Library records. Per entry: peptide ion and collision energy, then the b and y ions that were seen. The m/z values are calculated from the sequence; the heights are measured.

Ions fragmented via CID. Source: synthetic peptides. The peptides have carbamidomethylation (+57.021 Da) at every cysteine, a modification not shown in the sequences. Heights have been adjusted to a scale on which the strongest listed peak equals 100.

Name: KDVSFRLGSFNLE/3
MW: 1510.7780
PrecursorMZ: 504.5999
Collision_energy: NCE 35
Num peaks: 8
148.060 4 y1
261.145 3 y2
367.203 3 b6^2+
452.256 2 b8^2+
495.772 4 b9^2+
569.306 3 b10^2+
626.328 17 b11^2+
682.870 100 b12^2+

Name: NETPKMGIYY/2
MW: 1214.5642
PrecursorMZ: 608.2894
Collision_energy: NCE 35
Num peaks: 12
182.081 4 y1
244.093 26 b2
345.145 51 y2
436.223 3 y7^2+
486.747 4 y8^2+
517.752 24 b9^2+
646.291 1 y5
701.329 1 b6
774.385 1 y6
871.438 100 y7
972.486 39 y8
1034.498 17 b9

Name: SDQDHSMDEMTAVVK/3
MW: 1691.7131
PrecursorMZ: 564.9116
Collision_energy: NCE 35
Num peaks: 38
173.128 2 y3^2+
203.066 13 b2
246.181 11 y2
259.171 3 y5^2+
324.691 11 y6^2+
331.125 3 b3
335.625 1 b6^2+
345.250 12 y3
389.212 5 y7^2+
401.145 14 b7^2+
416.287 32 y4
446.152 3 b4
446.726 15 y8^2+
458.659 65 b8^2+
512.246 7 y9^2+
517.334 100 y5
523.180 77 b9^2+
555.762 10 y10^2+
583.211 7 b5
588.700 27 b10^2+
624.292 10 y11^2+
639.224 19 b11^2+
648.375 77 y6
670.243 6 b6
674.743 9 b12^2+
681.805 38 y12^2+
724.277 31 b13^2+
745.834 75 y13^2+
773.811 12 b14^2+
777.417 35 y7
801.283 22 b7
803.348 18 y14^2+
892.444 36 y8
916.310 17 b8
1023.485 1 y9
1045.353 19 b9
1110.517 1 y10
1176.393 2 b10

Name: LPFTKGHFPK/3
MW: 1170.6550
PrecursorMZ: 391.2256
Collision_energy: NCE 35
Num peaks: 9
211.144 5 b2
244.166 2 y2
293.161 1 y5^2+
357.208 1 y6^2+
407.732 2 y7^2+
464.756 1 b8^2+
481.266 50 y8^2+
513.282 2 b9^2+
529.793 100 y9^2+

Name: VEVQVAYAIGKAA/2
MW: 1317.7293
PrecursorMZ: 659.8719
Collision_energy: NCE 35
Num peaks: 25
229.118 7 b2
289.187 4 y3
328.187 5 b3
346.208 21 y4
347.200 3 y7^2+
456.245 8 b4
459.293 11 y5
496.282 1 y10^2+
530.330 16 y6
545.816 6 y11^2+
555.314 16 b5
579.830 16 b11^2+
610.338 9 y12^2+
615.348 100 b12^2+
626.351 27 b6
693.393 11 y7
764.430 20 y8
789.414 23 b7
860.451 15 b8
863.499 10 y9
973.535 41 b9
991.557 8 y10
1030.557 12 b10
1090.625 11 y11
1158.652 14 b11